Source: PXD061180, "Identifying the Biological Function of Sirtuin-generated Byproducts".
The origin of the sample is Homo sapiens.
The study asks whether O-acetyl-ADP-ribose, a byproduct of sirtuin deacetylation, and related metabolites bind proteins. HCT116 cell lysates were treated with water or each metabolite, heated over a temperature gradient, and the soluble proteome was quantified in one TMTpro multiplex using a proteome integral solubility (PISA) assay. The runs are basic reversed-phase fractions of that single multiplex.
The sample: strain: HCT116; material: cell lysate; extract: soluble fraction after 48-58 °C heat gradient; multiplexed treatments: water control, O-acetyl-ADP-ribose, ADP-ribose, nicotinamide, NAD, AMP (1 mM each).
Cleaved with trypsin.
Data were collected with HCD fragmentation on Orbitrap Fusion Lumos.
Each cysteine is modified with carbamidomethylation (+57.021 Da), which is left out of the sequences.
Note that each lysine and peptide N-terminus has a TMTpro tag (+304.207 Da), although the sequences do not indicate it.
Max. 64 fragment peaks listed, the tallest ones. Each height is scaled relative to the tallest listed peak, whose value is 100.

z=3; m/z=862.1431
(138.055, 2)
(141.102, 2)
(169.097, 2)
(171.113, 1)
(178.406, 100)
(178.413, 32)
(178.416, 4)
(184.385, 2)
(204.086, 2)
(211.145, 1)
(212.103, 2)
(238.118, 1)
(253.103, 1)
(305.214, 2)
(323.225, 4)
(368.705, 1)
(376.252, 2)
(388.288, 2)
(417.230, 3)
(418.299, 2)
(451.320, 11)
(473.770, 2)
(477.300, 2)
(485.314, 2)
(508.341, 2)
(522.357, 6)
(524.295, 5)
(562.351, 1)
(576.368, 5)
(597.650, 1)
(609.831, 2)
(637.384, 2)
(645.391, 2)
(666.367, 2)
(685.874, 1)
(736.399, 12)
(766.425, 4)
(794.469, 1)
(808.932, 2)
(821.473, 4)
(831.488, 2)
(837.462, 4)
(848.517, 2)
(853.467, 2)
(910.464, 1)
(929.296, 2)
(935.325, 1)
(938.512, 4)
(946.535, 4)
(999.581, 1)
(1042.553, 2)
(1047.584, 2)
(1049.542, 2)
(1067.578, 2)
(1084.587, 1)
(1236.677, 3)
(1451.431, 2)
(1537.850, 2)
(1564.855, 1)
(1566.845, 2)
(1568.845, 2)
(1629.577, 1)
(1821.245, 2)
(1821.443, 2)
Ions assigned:
| m/z | ion |
|---|---|
| 451.320 | y1 |
| 522.357 | y2 |
| 637.384 | y3 |
| 766.425 | y4 |
| 837.462 | y5 |
| 938.512 | y6 |
| 1236.677 | y9 |
| 1537.850 | y12 |
| 376.252 | b1 |
| 477.300 | b2 |
| 576.368 | b3 |
| 736.399 | b4 |
| 946.535 | b6 |
| 1047.584 | b7 |
| 1049.542 | y7-17 |
| 609.831 | y9-18^2 |
| 305.214 | cleaved tag |
What it could be:
- ATVCPLTSTLGLQTAEDAK (0.99)
PTMs: only the fixed ones
Molecular formula: C99[13C]14H192N24[15N]4O37S
Share of listed intensity explained: 23%
Backbone bonds with an ion: 13 of 18
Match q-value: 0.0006
Species: Homo sapiens
Observed mass: 2583.407 Da